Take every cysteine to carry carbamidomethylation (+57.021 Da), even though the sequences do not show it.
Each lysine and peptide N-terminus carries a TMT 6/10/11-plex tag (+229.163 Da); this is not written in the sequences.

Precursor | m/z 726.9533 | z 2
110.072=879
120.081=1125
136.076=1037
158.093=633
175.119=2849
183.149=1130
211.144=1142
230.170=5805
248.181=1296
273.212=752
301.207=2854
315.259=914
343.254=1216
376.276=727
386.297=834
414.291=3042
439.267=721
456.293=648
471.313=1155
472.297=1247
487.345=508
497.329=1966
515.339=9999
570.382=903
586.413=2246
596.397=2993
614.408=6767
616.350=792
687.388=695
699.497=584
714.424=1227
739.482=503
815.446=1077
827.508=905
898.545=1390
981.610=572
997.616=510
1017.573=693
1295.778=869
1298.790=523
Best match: LEIELAVPLAR
Confidence in the match: firm, 99%
Mods: only the fixed ones | Monoisotopic mass: 1451.8915 Da | Precursor error: +0.4 ppm | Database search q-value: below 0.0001 | From protein: Homoserine kinase (thrB, Q31N99) | Neutral mass: 1451.892 Da | Residues whose order the peaks leave open: I3-E4, P8-A10
Labelled peaks: 158.093 y1-NH3 | 175.119 y1 | 230.170 tag ion | 315.259 a1 | 343.254 b1 | 439.267 y4-NH3 | 456.293 y4 | 472.297 b2 | 714.424 b4 | 739.482 y7 | 827.508 b5 | 898.545 b6 | 981.610 y9 | 997.616 b7

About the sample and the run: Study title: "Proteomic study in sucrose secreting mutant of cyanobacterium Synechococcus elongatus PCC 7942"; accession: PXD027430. Organism of origin: Synechococcus elongatus PCC 7942 = FACHB-805. Experimental condition: strain: PCC 7942. Peptides were generated by digestion with trypsin. Spectra were acquired on Q Exactive HF.